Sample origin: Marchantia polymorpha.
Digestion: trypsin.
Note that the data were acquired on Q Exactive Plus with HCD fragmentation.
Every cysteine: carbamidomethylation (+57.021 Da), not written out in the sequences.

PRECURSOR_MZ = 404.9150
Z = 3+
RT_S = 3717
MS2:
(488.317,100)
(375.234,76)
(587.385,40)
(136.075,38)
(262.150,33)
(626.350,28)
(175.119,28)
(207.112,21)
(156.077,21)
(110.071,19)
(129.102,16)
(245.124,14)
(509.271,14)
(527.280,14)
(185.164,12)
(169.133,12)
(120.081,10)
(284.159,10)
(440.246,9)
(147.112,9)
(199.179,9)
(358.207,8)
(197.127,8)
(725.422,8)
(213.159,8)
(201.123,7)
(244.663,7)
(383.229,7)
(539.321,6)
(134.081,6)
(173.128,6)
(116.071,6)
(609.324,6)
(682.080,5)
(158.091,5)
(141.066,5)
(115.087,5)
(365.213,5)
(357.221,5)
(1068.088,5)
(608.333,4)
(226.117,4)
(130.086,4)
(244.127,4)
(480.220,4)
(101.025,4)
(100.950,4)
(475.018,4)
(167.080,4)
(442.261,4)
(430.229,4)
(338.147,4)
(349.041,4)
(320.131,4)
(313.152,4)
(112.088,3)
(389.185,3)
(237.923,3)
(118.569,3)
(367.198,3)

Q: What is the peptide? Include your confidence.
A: {"DKPVSVVLLSR": "near certain"}

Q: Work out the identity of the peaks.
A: y1 = 175.12 | y2 = 262.15 | y3 = 375.23 | y4 = 488.32 | y4 2+ = 244.66 | y5 = 587.39 | b2 = 244.13 | b4 = 440.25 | b5 = 527.28 | b6 = 626.35 | b7 = 725.42 | y1-NH3 = 158.09 | y2-NH3 = 245.12 | y3-H2O = 357.22 | y3-NH3 = 358.21 | b2-H2O = 226.12 | b5-H2O = 509.27 | b6-H2O = 608.33 | b6-NH3 = 609.32 | internal PV-CO = 169.13 | internal LS-CO = 173.13 | internal VL-CO = 185.16 | internal PV = 197.13 | internal LS = 201.12 | internal VL = 213.16 | internal PVS = 284.16 | internal PVSV = 383.23 | R-NH3 immonium = 112.09

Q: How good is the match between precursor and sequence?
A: Calc. m/z 404.9152, error -0.5 ppm.

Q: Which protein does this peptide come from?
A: SAC domain-containing protein (Mp_1g01680, A0AAF6AKG3), residues 224 to 234.